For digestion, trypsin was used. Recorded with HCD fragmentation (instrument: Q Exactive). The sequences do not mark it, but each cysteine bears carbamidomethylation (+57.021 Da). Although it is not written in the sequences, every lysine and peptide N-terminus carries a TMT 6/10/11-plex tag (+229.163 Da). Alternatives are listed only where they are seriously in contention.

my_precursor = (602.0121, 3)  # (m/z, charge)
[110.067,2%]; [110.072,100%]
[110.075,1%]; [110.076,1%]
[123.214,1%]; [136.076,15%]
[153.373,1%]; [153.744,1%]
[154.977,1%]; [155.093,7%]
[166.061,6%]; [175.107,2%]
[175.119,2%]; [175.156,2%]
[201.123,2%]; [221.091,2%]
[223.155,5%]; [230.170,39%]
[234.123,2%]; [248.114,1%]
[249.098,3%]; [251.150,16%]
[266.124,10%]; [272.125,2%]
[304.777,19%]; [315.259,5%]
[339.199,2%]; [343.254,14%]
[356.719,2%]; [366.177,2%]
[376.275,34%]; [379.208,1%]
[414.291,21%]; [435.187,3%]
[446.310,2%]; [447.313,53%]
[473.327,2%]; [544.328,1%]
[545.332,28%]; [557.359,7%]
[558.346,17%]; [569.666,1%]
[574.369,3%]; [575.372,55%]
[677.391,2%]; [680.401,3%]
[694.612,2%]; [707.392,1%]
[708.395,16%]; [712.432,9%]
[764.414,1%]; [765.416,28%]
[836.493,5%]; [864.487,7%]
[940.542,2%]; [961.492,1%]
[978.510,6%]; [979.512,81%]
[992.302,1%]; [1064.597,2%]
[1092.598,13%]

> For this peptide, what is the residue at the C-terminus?
That is lysine (K).

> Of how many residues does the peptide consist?
12 amino acid residues.

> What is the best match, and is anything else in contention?
LAMYGVDLHQAK 99%

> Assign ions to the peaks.
imm(H) = 110.072, imm(Y) = 136.076, internal-YG = 221.091, internal-LH-CO = 223.155, tag ion = 230.170, internal-LH = 251.150, internal-HQ = 266.124, internal-GVD = 272.125, a1 = 315.259, b1 = 343.254, y4^2+ = 356.719, internal-DLH = 366.177, y1 = 376.275, internal-LHQ = 379.208, b2 = 414.291, internal-YGVD = 435.187, y2 = 447.313, b3 = 545.332, y3-H2O = 557.359, y3-NH3 = 558.346, y3 = 575.372, a4 = 680.401, b4 = 708.395, y4 = 712.432, b5 = 765.416, a6 = 836.493, b6 = 864.487, y6 = 940.542, b7 = 979.512, a8 = 1064.597, b8 = 1092.598

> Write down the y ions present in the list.
y1, y2, y3, y4 and y6.

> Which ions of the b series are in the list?
b1, b2, b3, b4, b5, b6, b7 and b8.

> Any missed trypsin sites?
None.